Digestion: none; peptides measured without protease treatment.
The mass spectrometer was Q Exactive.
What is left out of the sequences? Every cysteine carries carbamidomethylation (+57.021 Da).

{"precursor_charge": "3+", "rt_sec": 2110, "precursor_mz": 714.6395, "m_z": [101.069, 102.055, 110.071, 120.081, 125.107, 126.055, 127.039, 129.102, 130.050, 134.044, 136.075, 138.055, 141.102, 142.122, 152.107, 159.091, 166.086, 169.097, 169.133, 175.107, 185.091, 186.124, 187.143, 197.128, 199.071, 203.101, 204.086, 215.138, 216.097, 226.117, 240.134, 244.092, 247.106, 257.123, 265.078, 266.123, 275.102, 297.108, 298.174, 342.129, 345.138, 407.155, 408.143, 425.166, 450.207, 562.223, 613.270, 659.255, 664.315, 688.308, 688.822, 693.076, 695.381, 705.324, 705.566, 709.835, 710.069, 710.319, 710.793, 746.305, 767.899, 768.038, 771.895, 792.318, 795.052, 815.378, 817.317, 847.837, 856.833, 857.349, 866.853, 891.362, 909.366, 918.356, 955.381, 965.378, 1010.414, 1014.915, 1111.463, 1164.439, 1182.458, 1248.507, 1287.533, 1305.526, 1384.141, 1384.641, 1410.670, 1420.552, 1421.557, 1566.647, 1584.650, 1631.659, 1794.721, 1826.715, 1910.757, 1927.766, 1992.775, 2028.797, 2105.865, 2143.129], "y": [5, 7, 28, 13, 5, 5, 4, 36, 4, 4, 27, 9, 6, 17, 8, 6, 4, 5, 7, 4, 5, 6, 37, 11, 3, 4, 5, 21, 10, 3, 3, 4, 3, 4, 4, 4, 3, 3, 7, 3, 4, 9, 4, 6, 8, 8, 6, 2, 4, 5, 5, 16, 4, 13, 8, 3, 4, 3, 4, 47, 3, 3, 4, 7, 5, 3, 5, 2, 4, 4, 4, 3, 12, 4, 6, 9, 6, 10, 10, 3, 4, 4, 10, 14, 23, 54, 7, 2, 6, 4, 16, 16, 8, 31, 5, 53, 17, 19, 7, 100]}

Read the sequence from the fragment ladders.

The uncharged mass of the precursor at m/z 714.6395 (3+) is 2140.897 Da.

Reading from the C-terminal end, the y series starts at water plus a proton (19.018):
y1 134.044: +115.026 = D
y2 297.108: +163.064 = Y
y3 425.166: +128.058 = Q
y4 562.223: +137.057 = H
y6 746.305: +184.082 = a gap (could be P + S, in either order)
y7 909.366: +163.061 = Y
y8 1010.414: +101.048 = T
y9 1111.463: +101.049 = T
y10 1248.507: +137.044 = H
y11 1305.526: +57.019 = G
y12 1420.552: +115.026 = D
y? 1826.715: +406.163 = a gap, left open
y? 1927.766: +101.051 = T
y? 2028.797: +101.031 = T
MH+ minus the last y ion: 113.11 = L/I

Partial sequence: LTT<gap 406.163>DGHTTY<gap 184.082>HQYD. L stands for leucine or isoleucine, which have the same mass.

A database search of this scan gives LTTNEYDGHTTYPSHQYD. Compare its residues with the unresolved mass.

406.163 Da is NEY, whose residues add up to 406.149.
184.082 Da is PS, whose residues add up to 184.085.
Its calculated mass is 2140.897 Da, and the precursor gives 2140.897.

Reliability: firm
Ions assigned:
  101.069 imm Q
  102.055 imm E
  110.071 imm H
  134.044 y1
  136.075 imm Y
  175.107 internal TT-CO
  185.091 internal PS
  187.143 a2
  197.128 b2-H2O
  203.101 internal TT
  215.138 b2
  216.097 internal TN
  244.092 internal NE
  266.123 internal HQ
  297.108 y2
  298.174 b3-H2O
  345.138 internal TNE
  407.155 y3-H2O
  408.143 y3-NH3
  425.166 y3
  450.207 internal PSHQ
  562.223 y4
  613.270 internal PSHQY
  710.793 y12(2+)
  746.305 y6
  792.318 y13(2+)
  847.837 y14-H2O(2+)
  856.833 y14(2+)
  891.362 y7-H2O
  909.366 y7
  955.381 y16-H2O(2+)
  1010.414 y8
  1014.915 y17(2+)
  1111.463 y9
  1248.507 y10
  1287.533 y11-H2O
  1305.526 y11
  1420.552 y12
  1826.715 y15
  1910.757 y16-NH3
  1927.766 y16
  2028.797 y17